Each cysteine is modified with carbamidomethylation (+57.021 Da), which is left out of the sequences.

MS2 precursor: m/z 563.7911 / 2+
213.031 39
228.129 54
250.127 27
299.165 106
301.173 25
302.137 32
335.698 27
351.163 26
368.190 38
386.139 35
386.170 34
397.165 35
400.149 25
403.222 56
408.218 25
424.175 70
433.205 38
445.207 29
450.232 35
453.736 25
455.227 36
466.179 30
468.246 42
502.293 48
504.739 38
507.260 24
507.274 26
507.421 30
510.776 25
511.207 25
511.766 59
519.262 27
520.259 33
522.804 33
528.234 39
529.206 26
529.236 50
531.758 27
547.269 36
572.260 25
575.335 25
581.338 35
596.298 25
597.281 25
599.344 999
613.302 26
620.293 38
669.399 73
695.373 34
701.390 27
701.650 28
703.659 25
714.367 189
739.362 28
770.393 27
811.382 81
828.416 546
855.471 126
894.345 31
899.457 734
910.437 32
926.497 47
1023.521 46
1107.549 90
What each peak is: 403.222 (y3 +VER), 502.293 (y4 +V), 599.344 (y5 +P), 714.367 (y6 +D), 828.416 (y7 +N), 899.457 (y8 +A), 450.232 (y8(2+)), 228.129 (b2 +NL), 299.165 (b3 +A), 528.234 (b5 +ND), 581.338 (y5-H2O), 811.382 (y7-NH3), 511.207 (b5-NH3)
ID: NLANDPVVER
Probability correct: 99%
Modified residues: none; Monoisotopic mass: 1125.5778 Da; Matched intensity: 61%; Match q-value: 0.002; Stretches of unproven order: N1-L2, V8-R10

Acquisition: The proteins underwent trypsin digestion.